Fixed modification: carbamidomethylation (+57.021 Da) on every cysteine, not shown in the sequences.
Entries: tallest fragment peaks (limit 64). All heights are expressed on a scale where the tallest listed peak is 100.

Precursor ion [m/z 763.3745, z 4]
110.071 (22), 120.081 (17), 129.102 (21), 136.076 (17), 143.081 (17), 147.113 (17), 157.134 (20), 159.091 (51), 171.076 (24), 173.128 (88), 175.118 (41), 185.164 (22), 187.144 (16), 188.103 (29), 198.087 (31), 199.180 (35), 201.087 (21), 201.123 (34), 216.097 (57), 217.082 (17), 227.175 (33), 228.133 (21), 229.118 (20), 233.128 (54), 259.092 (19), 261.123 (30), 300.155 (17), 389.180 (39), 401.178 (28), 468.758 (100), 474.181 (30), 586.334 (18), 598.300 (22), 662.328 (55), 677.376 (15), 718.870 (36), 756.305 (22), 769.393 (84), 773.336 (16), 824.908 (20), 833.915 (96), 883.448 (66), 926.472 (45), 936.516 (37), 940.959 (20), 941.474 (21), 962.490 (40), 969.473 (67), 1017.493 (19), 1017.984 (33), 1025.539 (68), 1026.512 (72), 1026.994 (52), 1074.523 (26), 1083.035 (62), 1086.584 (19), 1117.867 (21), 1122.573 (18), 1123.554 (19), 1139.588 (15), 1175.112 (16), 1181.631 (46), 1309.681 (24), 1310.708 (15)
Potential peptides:
1. NTEEVEAILNGDVETLQSGDHGRPNLSR 99%
Modified residues: none
Theoretical neutral mass: 3049.4701 Da
Explained intensity: 60%
Backbone bonds with an ion: 15 of 27
Protein match: Short transient receptor potential channel 6 (TRPC6, Q9Y210)
Taxon: Homo sapiens
Order taken from the database: N1-T2, V5-A7, L9-N10, S18-D20, H21-R23, P24-S27
Ions assigned:
mz,ion
175.118,y1 +R
586.334,y5
936.516,y8 +HGR
468.758,y8^2
598.300,y11^2 +SGD
662.328,y12^2 +Q
718.870,y13^2 +L
769.393,y14^2 +T
833.915,y15^2 +E
883.448,y16^2 +V
940.959,y17^2 +D
969.473,y18^2 +G
1083.035,y20^2 +LN
1139.588,y21^2 +I
216.097,b2 +NT
474.181,b4 +EE
773.336,b7 +VEA
824.908,y15-H2O^2
1017.493,y19-H2O^2
1017.984,y19-NH3^2
1074.523,y20-NH3^2
198.087,b2-H2O
756.305,b7-NH3
188.103,a2
173.128,LS-CO internal
199.180,IL-CO internal
201.087,EA internal
201.123,LS internal
227.175,IL internal
228.133,LN internal
229.118,EV internal
259.092,EE internal
300.155,VEA internal
110.071,H immonium

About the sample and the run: Taxon: Homo sapiens. Experimental condition: clinical group: histologically normal; time: adult; material: platelets; extract: SDS-PAGE gel protein fractionation; method: gel fractionation, LTQ Orbitrap Elite; fraction: 05. Proteins were digested with trypsin. How were the ions fragmented? By HCD.